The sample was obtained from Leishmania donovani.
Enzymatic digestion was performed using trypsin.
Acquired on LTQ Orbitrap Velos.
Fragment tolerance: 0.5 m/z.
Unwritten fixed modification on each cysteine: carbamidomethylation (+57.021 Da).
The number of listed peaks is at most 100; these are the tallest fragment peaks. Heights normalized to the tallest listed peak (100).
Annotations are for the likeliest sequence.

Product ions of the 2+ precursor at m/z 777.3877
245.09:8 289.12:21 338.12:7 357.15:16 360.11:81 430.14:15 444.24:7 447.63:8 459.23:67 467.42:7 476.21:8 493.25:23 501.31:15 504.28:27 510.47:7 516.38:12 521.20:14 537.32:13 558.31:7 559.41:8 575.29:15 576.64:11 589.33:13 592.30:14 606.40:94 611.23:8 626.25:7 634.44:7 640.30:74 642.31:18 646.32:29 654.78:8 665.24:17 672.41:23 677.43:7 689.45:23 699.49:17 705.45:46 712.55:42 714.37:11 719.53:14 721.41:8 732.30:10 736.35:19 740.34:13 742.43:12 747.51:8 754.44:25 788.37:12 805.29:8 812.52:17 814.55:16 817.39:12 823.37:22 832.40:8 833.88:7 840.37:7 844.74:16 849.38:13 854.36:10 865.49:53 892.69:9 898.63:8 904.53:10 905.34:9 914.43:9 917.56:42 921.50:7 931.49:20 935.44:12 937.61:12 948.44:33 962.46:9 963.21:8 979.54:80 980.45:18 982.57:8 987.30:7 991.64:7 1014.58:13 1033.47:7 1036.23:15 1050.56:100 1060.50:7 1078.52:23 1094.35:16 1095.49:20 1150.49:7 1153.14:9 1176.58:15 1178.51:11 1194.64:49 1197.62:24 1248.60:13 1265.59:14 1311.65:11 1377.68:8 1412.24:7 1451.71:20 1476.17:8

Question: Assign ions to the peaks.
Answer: 289.12 y2; 357.15 b3; 360.11 y3; 459.23 y4; 476.21 a4; 504.28 b4; 558.31 b5-NH3; 575.29 b5; 589.33 y5-NH3; 606.40 y5; 672.41 b6-NH3; 689.45 b6; 705.45 y6; 832.40 b7-NH3; 849.38 b7; 865.49 y7; 931.49 b8-NH3; 948.44 b8; 962.46 y8-NH3; 979.54 y8; 980.45 y8 M+1; 1033.47 y9-NH3; 1050.56 y9; 1078.52 b9-NH3; 1095.49 b9; 1176.58 b10-H2O; 1194.64 b10; 1197.62 y10; 1248.60 b11-NH3; 1265.59 b11; 1311.65 y11

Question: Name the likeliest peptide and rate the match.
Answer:
1. IENFANCVFVANR (near certain)